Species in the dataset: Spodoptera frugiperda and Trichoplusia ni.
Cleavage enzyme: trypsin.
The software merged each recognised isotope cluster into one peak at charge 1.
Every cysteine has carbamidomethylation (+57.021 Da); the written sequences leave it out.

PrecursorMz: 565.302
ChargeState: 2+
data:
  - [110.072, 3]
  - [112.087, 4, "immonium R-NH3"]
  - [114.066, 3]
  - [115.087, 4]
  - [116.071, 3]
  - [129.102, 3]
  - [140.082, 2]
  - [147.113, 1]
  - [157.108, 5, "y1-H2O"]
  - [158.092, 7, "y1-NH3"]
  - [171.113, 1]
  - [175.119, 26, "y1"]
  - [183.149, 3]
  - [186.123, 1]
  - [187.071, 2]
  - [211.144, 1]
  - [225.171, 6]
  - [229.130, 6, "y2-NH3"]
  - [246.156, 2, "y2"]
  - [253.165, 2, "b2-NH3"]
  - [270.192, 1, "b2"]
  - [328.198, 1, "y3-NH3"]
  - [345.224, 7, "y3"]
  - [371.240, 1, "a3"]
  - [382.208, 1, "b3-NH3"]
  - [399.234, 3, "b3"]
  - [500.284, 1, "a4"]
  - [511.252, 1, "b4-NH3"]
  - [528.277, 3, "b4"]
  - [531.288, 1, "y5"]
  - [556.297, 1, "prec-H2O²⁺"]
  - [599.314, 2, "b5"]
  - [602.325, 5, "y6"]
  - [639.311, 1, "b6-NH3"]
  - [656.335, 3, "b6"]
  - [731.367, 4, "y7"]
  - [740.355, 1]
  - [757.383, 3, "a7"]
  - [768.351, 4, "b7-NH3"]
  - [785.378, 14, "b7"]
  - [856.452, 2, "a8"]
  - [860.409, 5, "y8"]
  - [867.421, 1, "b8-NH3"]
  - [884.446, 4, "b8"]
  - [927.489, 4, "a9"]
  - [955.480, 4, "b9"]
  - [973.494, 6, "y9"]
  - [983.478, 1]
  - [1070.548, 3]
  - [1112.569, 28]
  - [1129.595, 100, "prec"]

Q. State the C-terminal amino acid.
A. Arginine, symbol R.

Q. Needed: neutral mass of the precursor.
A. By the relation M = (m/z − 1.00728) × 2, M is 1128.589 Da.

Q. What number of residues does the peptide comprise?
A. 10 residues long.

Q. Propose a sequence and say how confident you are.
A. RLEEAGEVAR (99%)